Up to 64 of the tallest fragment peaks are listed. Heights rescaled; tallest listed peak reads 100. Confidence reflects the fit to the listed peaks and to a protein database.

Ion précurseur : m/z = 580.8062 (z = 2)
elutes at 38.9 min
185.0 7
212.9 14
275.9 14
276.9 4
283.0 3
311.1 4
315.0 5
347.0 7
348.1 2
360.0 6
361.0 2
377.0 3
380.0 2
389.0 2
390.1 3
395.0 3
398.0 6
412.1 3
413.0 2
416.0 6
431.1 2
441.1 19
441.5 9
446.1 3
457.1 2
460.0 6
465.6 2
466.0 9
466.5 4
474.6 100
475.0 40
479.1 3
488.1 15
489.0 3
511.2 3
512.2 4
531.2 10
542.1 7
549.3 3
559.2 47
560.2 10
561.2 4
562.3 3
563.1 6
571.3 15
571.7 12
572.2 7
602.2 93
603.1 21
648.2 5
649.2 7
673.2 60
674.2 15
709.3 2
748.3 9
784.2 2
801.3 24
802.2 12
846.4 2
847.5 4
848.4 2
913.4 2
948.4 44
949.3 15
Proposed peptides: {"VIFQAPDTNR": "confident, 99%"}
Modifications: none
Formula: C51H81N15O16
Matched intensity: 66%
Cleavages seen: 5 of 9
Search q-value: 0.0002
Neutral mass: 1159.598 Da
Order not shown by the fragments: V1-I2, P6-D7, T8-R10
Annotation:
185.0 7 a2
212.9 14 ?
275.9 14 ?
276.9 4 ?
283.0 3 ?
311.1 4 ?
315.0 5 ?
347.0 7 ?
348.1 2 ?
360.0 6 b3
361.0 2 ?
377.0 3 ?
380.0 2 ?
389.0 2 ?
390.1 3 y3
395.0 3 ?
398.0 6 ?
412.1 3 ?
413.0 2 ?
416.0 6 ?
431.1 2 ?
441.1 19 ?
441.5 9 ?
446.1 3 ?
457.1 2 ?
460.0 6 ?
465.6 2 ?
466.0 9 ?
466.5 4 ?
474.6 100 y8 2+
475.0 40 ?
479.1 3 ?
488.1 15 b4 or y4-NH3
489.0 3 ?
511.2 3 ?
512.2 4 ?
531.2 10 y9 2+ or a5
542.1 7 b5-NH3
549.3 3 ?
559.2 47 b5
560.2 10 b5 isotope
561.2 4 ?
562.3 3 ?
563.1 6 ?
571.3 15 ?
571.7 12 p-H2O 2+
572.2 7 ?
602.2 93 y5
603.1 21 y5 isotope
648.2 5 ?
649.2 7 ?
673.2 60 y6
674.2 15 y6 isotope
709.3 2 ?
748.3 9 ?
784.2 2 y7-NH3
801.3 24 y7
802.2 12 y7 isotope
846.4 2 ?
847.5 4 ?
848.4 2 ?
913.4 2 ?
948.4 44 y8
949.3 15 y8 isotope

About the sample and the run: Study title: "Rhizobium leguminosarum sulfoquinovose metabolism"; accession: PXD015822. The origin of the sample is Rhizobium cf. leguminosarum. Whole-cell lysates in SDS buffer, acetone precipitation, urea/thiourea resuspension, TCEP reduction, chloroacetamide alkylation, overnight trypsin digestion, C18 StageTip cleanup; label-free DDA on LTQ Orbitrap Elite. Sample details: material: whole cell lysate; treatment: sulfoquinovose. The digestion used trypsin. Instrument used: LTQ Orbitrap Elite. Fragmentation used: CID. Fragment m/z values are accurate only to about 0.5.